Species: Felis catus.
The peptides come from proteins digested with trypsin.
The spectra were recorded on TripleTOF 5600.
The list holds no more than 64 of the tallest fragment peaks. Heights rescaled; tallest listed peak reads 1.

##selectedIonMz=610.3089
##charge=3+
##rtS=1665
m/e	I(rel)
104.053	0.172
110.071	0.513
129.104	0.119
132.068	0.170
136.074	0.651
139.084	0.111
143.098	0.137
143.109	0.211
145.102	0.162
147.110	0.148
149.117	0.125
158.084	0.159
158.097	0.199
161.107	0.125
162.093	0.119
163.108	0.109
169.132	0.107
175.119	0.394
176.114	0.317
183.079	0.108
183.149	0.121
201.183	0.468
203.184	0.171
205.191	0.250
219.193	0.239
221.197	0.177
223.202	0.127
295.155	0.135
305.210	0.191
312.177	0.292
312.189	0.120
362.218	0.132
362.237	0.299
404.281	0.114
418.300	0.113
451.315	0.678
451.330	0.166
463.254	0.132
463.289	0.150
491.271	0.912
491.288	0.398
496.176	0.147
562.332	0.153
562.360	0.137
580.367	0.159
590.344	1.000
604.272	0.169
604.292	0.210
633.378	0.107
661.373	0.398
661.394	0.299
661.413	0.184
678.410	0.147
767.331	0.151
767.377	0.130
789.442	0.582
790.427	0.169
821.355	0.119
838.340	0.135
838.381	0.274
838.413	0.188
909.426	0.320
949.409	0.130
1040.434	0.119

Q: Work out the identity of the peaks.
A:
590.344 → b3+
491.271 → b2+
136.074 → Y immonium
789.442 → b5+
110.071 → H immonium
661.373 → b4+
175.119 → y1+
909.426 → y7+
362.237 → b1+
312.177 → y2+
838.381 → y6+
604.292 → y4+
305.210 → whole tag
104.053 → M immonium
463.289 → a2+
562.360 → a3+
295.155 → y2-NH3+
821.355 → y6-NH3+

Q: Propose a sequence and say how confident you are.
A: [+304.2054]-GEVAQMAAYYEHR [probable, 90%]

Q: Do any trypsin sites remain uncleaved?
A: Missed cleavages: none.

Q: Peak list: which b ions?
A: b1, b2, b3, b4 and b5.

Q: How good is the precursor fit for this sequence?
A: Referenced to the computed m/z of 610.3033, the error is +9.2 ppm.